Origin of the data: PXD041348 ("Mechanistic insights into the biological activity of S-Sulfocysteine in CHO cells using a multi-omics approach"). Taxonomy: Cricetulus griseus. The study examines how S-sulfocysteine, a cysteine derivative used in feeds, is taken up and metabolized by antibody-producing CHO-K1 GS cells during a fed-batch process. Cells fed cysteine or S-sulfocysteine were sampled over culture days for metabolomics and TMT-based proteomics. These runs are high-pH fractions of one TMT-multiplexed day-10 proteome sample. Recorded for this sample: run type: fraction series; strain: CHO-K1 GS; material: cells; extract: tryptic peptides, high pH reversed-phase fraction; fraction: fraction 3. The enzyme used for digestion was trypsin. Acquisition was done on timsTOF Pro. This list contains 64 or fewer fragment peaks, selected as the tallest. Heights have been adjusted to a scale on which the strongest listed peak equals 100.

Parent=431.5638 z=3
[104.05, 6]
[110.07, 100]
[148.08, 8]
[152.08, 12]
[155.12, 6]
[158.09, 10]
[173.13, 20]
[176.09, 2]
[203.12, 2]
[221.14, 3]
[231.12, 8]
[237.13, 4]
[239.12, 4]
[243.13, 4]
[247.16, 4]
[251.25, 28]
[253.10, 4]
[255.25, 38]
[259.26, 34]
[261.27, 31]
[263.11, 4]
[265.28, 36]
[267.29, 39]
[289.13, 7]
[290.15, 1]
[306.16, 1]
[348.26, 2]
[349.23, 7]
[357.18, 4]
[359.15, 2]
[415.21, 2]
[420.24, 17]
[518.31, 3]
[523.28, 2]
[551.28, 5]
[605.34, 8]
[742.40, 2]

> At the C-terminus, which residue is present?
Arginine (R).

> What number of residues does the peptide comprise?
8 amino acid residues.

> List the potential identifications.
[TMTpro]-DMHSLVMR (99%)

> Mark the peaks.
y4: 518.31
y5: 605.34
y6: 742.40
b1: 420.24
b2: 551.28
y1-NH3: 158.09
y2-NH3: 289.13
a2: 523.28
imm M: 104.05
imm H: 110.07

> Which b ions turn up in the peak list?
b1 and b2.

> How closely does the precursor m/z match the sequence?
Calculated m/z 431.5640 implies an error of -0.4 ppm.

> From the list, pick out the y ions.
y4, y5 and y6.

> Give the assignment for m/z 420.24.
m/z 420.24 is b1: the first residue (D), charge 1+.